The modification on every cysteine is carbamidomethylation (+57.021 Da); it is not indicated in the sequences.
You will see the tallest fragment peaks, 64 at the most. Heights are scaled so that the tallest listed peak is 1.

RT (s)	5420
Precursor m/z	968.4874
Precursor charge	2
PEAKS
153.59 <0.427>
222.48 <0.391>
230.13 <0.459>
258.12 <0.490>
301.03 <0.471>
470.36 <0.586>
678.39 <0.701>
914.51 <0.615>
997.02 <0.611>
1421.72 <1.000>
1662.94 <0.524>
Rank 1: AWGSLSSDFAHVGGLLYR
Chance of being right: 0.60
Competing matches: nothing close
Neutral mass: 1934.960 Da
Explained peaks: {"230.13": "a2", "258.12": "b2", "678.39": "y6", "914.51": "y8", "1421.72": "y13"}

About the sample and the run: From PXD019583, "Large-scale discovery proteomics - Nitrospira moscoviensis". In terms of species, the sample is from Nitrospira moscoviensis. Sample conditions: run type: fraction series; strain: M-1; genome: NZ_CP011801.1; material: cells; medium: NOB mineral salts medium with nitrite; setting: membrane bioreactor, steady state; extract: soluble protein fraction, high pH reversed-phase fractionated; fraction: high pH fraction 8. The proteins had been digested by trypsin. Mass spectrometer used: Q Exactive.